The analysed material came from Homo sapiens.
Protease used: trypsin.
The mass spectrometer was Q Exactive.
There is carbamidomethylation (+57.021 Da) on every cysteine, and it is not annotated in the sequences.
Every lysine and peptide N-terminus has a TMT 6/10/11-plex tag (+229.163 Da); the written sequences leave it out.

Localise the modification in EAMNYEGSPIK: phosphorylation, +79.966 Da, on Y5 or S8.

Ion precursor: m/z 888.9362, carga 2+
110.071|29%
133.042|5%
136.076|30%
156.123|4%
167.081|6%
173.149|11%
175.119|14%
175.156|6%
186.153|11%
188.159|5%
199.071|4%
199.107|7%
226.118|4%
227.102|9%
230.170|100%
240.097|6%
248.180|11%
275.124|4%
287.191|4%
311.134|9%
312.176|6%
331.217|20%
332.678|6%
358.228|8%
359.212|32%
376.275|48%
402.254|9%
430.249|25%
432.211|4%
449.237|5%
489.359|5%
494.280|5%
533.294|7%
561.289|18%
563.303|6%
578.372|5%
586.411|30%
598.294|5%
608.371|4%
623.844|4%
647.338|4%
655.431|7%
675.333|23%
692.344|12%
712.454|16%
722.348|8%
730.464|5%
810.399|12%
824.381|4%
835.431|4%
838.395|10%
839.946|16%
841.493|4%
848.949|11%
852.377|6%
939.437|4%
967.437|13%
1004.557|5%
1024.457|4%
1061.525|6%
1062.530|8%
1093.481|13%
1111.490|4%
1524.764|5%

S8 fits b5 at 838.395, b6 at 967.437 and b7 at 1024.457; the alternative, Y5, fails to. So it is S8: EAMNYEGS[+79.9663]PIK.

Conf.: very strong
Fragment assignments:
  376.275 y1
  489.359 y2
  586.411 y3
  359.212 b1
  430.249 b2
  561.289 b3
  675.333 b4
  838.395 b5
  967.437 b6
  1024.457 b7
  655.431 y4-H3PO4
  712.454 y5-H3PO4
  841.493 y6-H3PO4
  1004.557 y7-H3PO4
  1093.481 b8-H3PO4
  331.217 a1
  402.254 a2
  533.294 a3
  647.338 a4
  810.399 a5
  939.437 a6
  839.946 precursor-H3PO4(2+)
  136.076 immonium Y
  230.170 cleaved tag